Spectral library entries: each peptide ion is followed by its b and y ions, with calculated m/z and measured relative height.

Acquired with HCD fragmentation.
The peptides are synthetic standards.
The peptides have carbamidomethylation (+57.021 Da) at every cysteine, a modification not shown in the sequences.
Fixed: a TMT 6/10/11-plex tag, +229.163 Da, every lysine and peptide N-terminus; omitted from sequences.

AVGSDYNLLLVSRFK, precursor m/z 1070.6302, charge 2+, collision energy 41
301.207	100	b1
376.276	58	y1
400.276	36	b2
457.297	17	b3
523.344	20	y2
659.356	51	b5
766.477	10	y4
822.419	7	b6
936.462	27	b7
978.630	7	y6
1049.547	12	b8
1091.714	7	y7
1481.904	6	y10

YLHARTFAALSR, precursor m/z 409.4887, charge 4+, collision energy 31
175.119	34	y1
188.121	5	y3^2
262.151	75	y2
290.843	6	b5^3
322.192	13	b3^2
324.526	14	b6^3
357.710	1	b4^2
373.548	15	b7^3
375.235	75	y3
377.212	15	y10^3
393.234	60	b1
397.228	15	b8^3
414.907	1	y11^3
420.907	3	b9^3
435.761	12	b5^2
446.272	68	y4
461.267	9	y8^2
486.285	16	b6^2
496.785	100	y9^2
506.318	56	b2
517.309	21	y5
559.819	67	b7^2
565.315	36	y10^2
595.338	78	b8^2
621.857	4	y11^2
630.856	37	b9^2
643.377	4	b3
664.378	7	y6
687.398	1	b10^2
714.414	1	b4
765.425	7	y7

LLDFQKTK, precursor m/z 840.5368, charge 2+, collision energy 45
343.254	73	b1
376.276	28	y1
456.338	22	b2
477.323	27	y2
555.358	5	y5^2
571.365	100	b3
669.413	1	y7^2
718.434	15	b4
834.581	14	y3
846.492	16	b5
962.640	5	y4
1109.708	13	y5
1203.750	3	b6
1224.735	6	y6
1337.819	3	y7

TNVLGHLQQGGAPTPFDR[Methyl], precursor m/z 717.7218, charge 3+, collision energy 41
189.135	44	y1
304.162	2	y2
331.218	5	b1
426.250	33	b6^2
445.261	22	b2
451.230	1	y3
482.793	6	b7^2
544.329	44	b3
546.822	5	b8^2
548.283	14	y4
639.362	2	b10^2
649.330	2	y5
657.413	34	b4
667.873	2	b11^2
703.391	2	b12^2
714.435	100	b5
746.383	17	y6
817.420	3	y7
851.494	11	b6
874.442	4	y8
931.463	14	y9
964.578	2	b7
1059.522	6	y10
1187.580	5	y11
1300.664	2	y12

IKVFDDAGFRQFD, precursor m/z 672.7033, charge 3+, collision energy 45
134.045	11	y1
281.113	9	y2
343.254	41	b1
350.760	38	b2^2
400.294	19	b3^2
473.828	6	b4^2
531.342	41	b5^2
565.273	6	y4
588.855	100	b6^2
624.374	23	b7^2
652.884	44	b8^2
700.512	6	b2
769.363	9	y6
837.428	3	y12^2
840.400	75	y7
955.427	29	y8
1061.676	2	b5
1070.454	5	y9
1176.703	5	b6
1217.522	7	y10
1316.591	5	y11